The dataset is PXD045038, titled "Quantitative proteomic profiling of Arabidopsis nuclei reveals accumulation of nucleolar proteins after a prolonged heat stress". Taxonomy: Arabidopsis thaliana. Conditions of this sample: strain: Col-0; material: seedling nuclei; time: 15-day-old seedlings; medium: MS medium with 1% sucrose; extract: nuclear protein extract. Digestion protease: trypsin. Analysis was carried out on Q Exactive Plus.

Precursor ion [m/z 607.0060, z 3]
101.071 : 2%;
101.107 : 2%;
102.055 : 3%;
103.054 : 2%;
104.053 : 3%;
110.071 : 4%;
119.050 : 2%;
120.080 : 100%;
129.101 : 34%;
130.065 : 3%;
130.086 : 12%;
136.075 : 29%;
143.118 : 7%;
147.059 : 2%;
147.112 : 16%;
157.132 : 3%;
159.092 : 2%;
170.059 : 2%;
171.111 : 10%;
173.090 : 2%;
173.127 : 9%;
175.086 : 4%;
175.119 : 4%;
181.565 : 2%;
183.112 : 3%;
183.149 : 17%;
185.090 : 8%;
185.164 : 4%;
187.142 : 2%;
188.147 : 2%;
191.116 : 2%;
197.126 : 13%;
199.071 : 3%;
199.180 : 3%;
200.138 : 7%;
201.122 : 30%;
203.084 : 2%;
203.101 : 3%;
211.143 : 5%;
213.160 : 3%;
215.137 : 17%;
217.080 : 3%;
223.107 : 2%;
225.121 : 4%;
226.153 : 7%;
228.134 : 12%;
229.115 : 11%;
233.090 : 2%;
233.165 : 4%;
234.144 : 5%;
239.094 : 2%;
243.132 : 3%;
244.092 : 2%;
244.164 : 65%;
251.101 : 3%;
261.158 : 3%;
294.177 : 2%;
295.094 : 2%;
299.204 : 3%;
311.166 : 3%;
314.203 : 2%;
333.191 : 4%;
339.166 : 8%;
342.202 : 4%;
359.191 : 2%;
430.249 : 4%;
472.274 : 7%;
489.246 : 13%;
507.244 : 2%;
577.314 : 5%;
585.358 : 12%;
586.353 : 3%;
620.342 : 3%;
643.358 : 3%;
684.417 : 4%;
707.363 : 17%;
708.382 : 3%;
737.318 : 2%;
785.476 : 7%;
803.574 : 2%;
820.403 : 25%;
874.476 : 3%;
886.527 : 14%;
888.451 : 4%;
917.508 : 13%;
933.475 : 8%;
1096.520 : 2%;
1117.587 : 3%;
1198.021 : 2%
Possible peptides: {"KGIMFQDITTVLLDPK": "almost certain"}
Mods: none
Formula: C83H139N19O24S
Calculated monoisotopic mass: 1817.9961 Da
Mass error: +0.0 ppm
Bond coverage: 12 of 15
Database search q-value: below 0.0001
Neutral mass: 1817.996 Da
Stretches of unproven order: K1-I3, Q6-D7
Peak annotations:
101.071  Imm-Q
101.107  a(1)
104.053  Imm-M
120.080  Imm-F
129.101  y(1)-H2O
130.086  y(1)-NH3
143.118  int. GI-CO
147.112  y(1)
171.111  int. GI
173.127  int. TV-CO
183.112  int. TV-H2O
185.090  int. TT-H2O
185.164  int. VL-CO
187.142  int. IT-CO
197.126  int. IT-H2O
201.122  int. TV
203.101  int. TT
213.160  int. VL
215.137  int. IT
226.153  y(2)-H2O
244.092  int. QD
244.164  y(2)
299.204  b(3)
314.203  int. TVL
342.202  int. LLD
359.191  y(3)
430.249  b(4)
472.274  y(4)
577.314  b(5)
585.358  y(5)
684.417  y(6)
785.476  y(7)
820.403  b(7)
886.527  y(8)
933.475  b(8)
1117.587  b(10)-H2O